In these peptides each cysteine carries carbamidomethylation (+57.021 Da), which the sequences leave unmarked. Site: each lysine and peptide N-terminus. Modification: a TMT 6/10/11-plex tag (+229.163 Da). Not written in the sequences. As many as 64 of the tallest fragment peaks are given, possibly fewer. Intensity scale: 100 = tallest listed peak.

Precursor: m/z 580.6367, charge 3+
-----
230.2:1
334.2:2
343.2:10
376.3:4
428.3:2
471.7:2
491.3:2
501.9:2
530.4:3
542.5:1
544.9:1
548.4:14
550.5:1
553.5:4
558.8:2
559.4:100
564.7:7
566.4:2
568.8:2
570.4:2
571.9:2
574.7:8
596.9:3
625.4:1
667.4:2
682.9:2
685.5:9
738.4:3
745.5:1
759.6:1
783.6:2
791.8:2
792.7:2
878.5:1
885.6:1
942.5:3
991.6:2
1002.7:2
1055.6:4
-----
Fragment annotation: 667.4 y(7); 334.2 y(7)^2+; 738.4 y(8) +A; 343.2 b(1) +L; 559.4 b(3) +SE; 1002.7 b(8); 1055.6 b(9)-H2O; 685.5 a(5); 574.7 parent-H2O^3+
First choice: LSEGPAAM(+15.99)AGPGSPPR
How sure: 90%
Could also be: none
PTMs: oxidation on M8; Elemental formula: C71[13C]4H123N20[15N]O24S; Precursor error: +0.4 ppm; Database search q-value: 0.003; Protein match: AP-4 complex accessory subunit RUSC2 (RUSC2, Q8N2Y8); Residues: 524-539; Order taken from the database: S2-E3, G4-M8, G10-R16

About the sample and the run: Organism: Homo sapiens. Recorded for this sample: run type: fraction series; strain: Jurkat; material: cells; health: T-cell acute lymphoblastic leukemia cell line; time: 4 hours; tmt channels: vehicle (DMSO) x3, ALV1 1 µM, ALV2 1 µM; fraction: 12. The digest was prepared with trypsin. The mass spectrometer used was Orbitrap Fusion Lumos, with CID as the fragmentation method. Fragment tolerance: 0.5 m/z.